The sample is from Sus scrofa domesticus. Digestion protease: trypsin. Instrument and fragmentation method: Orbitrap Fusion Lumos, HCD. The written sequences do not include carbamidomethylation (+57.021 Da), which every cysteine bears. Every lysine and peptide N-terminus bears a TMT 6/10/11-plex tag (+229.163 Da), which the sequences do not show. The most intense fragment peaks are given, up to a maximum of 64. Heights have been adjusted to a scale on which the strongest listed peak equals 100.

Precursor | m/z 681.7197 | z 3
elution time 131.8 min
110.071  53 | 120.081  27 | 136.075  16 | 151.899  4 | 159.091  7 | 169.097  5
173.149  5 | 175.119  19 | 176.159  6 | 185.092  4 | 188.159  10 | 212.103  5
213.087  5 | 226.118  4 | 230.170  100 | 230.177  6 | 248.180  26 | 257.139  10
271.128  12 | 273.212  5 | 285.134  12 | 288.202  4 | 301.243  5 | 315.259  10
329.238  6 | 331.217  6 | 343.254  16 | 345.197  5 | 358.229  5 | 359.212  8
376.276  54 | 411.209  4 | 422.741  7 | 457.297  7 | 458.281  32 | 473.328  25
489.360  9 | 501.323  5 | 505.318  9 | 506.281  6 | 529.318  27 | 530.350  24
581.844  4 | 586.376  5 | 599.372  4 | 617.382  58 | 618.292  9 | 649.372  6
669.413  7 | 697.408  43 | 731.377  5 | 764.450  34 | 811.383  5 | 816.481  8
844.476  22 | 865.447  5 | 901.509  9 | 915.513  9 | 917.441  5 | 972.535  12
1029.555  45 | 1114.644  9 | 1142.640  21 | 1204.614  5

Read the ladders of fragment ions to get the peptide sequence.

Precursor m/z 681.7197, charge 3+, neutral mass 2042.137 Da.

y-ion series, C-terminus onward, starting at 19.018 (water plus a proton):
y1 376.276: +357.258 = K(+229.16)
y2 473.328: +97.052 = P
y3 530.350: +57.022 = G
y4 617.382: +87.032 = S
y5 764.450: +147.068 = F
y6 901.509: +137.059 = H
Gap from the last y ion to MH+: 1141.64 = an open gap

b ions in order from the N-terminus, measured from a proton (1.007):
b1 343.254: +342.247 = L/I with the terminal +229.16
b2 458.281: +115.027 = D
b3 529.318: +71.037 = A
b5 697.408: +168.090 = a gap that may be A + P (this step gives no order)
b6 844.476: +147.068 = F
b7 915.513: +71.037 = A
b8 972.535: +57.022 = G
b9 1029.555: +57.020 = G
b10 1142.640: +113.085 = L/I

That gives LDA[gap 168.090]FAGGLHFSGPK; these steps do not settle the rest. L = Leu or Ile.

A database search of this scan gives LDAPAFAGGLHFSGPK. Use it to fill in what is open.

PA weighs 168.090, for the gap of 168.090.
Total: 2042.135 Da calculated, 2042.137 Da from the precursor.

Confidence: 99%
Explained peaks: {"y1": 376.276, "y2": 473.328, "y3": 530.350, "y4": 617.382, "y5": 764.450, "y6": 901.509, "b1": 343.254, "b2": 458.281, "b3": 529.318, "b5": 697.408, "b6": 844.476, "b7": 915.513, "b8": 972.535, "b9": 1029.555, "b10": 1142.640, "y4-H2O": 599.372, "a1": 315.259, "a3": 501.323, "a5": 669.413, "a6": 816.481, "a10": 1114.644, "int(AP)": 169.097, "int(HF-CO)": 257.139, "int(HF)": 285.134, "immonium H": 110.071, "immonium F": 120.081, "whole tag": 230.170}